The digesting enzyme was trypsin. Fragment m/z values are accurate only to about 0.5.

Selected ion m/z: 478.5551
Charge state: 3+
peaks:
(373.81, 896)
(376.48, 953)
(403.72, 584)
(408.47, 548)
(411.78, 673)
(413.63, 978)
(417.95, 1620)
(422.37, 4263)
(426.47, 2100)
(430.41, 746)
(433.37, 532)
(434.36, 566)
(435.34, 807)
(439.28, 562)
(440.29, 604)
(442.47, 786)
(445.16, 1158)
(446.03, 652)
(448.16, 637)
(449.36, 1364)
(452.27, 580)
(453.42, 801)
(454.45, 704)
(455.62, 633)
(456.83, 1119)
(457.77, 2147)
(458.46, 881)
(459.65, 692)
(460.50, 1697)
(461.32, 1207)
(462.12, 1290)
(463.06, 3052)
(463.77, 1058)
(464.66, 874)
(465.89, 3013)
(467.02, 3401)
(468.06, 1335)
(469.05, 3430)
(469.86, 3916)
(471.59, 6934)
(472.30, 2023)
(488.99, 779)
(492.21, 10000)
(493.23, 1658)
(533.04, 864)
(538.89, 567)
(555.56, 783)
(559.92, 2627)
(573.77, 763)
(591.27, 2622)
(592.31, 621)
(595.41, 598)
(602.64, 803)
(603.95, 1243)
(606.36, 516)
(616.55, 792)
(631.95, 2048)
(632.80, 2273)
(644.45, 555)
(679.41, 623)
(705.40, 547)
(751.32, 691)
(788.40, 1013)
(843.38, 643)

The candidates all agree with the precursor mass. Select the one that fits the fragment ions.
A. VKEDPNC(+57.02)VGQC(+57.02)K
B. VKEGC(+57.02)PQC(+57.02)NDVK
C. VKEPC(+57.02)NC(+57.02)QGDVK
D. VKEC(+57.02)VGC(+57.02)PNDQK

A, namely VKEDPNC(+57.02)VGQC(+57.02)K. Totals of matched b and y ions: 13 for A, 5 for B, 6 for C and 6 for D.

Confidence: 0.99
Ions assigned: {"y4": 492.21, "b8^2": 471.59, "b7^2": 422.37, "y5": 591.27, "b4": 472.30, "y4+i": 493.23, "y10^2": 603.95, "y6^2": 376.48, "y3": 435.34, "y6": 751.32, "b7": 843.38, "y5+i": 592.31, "b11^2": 644.45, "y7^2": 433.37}